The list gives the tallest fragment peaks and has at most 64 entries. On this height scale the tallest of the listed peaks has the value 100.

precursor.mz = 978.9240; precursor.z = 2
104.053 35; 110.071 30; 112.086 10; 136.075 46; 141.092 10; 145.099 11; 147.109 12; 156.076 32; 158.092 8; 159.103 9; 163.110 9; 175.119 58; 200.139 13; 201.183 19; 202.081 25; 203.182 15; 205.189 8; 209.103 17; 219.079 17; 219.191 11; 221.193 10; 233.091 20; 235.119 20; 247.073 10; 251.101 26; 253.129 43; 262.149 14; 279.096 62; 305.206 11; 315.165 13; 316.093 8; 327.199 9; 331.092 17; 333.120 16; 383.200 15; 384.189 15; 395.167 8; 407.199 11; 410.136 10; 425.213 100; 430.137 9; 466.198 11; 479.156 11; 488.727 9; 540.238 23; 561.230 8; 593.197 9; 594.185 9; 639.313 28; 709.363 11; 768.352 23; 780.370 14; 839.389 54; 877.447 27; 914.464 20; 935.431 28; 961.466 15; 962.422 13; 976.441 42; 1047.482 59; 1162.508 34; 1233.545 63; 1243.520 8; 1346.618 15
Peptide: YDMSNIADAHAEVDYSR
Probability correct: 0.99
Modified residues: none
Elemental formula: C82H121N23O31S
Theoretical neutral mass: 1955.8320 Da
Precursor error: +0.8 ppm
Matched intensity: 65%
Cleavages seen: 14 of 16
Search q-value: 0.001
Species: Penaeus vannamei
Measured neutral mass: 1955.833 Da
Residues the ladder does not order: Y1-D2, S4-N5
Fragment annotation:
m/z 104.053: M immonium
m/z 110.071: H immonium
m/z 112.086: R-NH3 immonium
m/z 136.075: Y immonium
m/z 158.092: y1-NH3
m/z 175.119: y1
m/z 202.081: int SN
m/z 209.103: int AH
m/z 219.079: int MS
m/z 247.073: int DM
m/z 251.101: a2
m/z 262.149: y2
m/z 279.096: b2
m/z 315.165: int SNI
m/z 333.120: int MSN
m/z 395.167: int ADAH
m/z 407.199: y3-H2O
m/z 410.136: b3
m/z 425.213: y3
m/z 479.156: b4-H2O
m/z 488.727: y8(2+)
m/z 540.238: y4
m/z 593.197: b5-H2O
m/z 594.185: b5-NH3
m/z 639.313: y5
m/z 768.352: y6
m/z 839.389: y7
m/z 976.441: y8
m/z 1047.482: y9
m/z 1162.508: y10
m/z 1233.545: y11
m/z 1346.618: y12

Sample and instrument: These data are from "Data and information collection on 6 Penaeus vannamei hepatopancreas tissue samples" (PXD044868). The sample was obtained from Penaeus vannamei. Recorded for this sample: material: hepatopancreas; treatment: white spot syndrome virus infection; time: 12 h post infection. enzyme=trypsin. Tandem mass spectra were obtained on Q Exactive HF.